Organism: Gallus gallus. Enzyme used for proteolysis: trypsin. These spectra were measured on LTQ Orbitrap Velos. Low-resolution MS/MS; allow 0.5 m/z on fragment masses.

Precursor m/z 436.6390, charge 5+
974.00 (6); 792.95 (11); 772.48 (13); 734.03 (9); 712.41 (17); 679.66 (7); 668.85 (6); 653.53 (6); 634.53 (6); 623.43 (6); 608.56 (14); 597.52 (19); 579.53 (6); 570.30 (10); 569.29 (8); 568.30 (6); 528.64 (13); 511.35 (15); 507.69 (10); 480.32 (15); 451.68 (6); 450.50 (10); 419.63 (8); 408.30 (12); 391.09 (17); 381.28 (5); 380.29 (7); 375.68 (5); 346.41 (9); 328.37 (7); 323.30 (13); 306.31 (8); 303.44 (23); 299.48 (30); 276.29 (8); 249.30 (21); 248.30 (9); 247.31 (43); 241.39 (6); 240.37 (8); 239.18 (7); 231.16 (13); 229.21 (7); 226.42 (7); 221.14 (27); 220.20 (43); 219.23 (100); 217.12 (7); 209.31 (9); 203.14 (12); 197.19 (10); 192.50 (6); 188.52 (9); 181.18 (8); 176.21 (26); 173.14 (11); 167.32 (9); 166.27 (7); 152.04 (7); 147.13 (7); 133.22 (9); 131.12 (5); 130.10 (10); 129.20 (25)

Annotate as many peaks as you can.
m/z 147.13: y1 +K
m/z 303.44: y2 +R
m/z 450.50: y3 +F
m/z 597.52: y4 +F
m/z 299.48: y4^2
m/z 712.41: y5 +D
m/z 247.31: b2 +VF
m/z 634.53: b11^2
m/z 528.64: b14^3 +SLD
m/z 129.20: y1-18
m/z 579.53: y4-18
m/z 229.21: b2-18
m/z 219.23: a2

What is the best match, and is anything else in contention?
VFTSLHESRPLSLDFFRK - high